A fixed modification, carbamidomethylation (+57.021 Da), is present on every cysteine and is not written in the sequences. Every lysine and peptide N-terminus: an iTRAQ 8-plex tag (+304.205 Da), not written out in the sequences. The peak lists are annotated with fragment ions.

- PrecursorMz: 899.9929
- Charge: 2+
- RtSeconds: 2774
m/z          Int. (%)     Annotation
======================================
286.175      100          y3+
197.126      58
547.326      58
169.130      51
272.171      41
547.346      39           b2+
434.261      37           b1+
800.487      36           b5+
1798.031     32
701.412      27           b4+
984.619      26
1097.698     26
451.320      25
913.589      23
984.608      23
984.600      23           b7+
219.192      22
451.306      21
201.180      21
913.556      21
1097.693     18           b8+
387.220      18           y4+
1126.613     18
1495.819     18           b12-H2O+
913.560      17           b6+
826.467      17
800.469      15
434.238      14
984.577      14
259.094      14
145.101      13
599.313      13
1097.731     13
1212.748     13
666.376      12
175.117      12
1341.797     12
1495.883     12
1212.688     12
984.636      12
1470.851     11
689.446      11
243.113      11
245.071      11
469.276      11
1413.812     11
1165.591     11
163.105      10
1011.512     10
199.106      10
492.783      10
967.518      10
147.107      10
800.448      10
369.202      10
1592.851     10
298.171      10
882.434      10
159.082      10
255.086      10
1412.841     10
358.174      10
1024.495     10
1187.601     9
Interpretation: ELPGVLALDEATPVA
Chance of being right: 0.99
PTMs: only the fixed ones; Precursor error: -17.7 ppm; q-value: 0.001; Cleavage: one end was not made by the enzyme

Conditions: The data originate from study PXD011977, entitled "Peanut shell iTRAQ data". The sample was sourced from Arachis hypogaea. The sample: run type: fraction series; material: shell; extract: high-pH reversed-phase peptide fraction; itraq channels: mixed treatment conditions. Proteins were cut into peptides with trypsin. The instrument was TripleTOF 5600.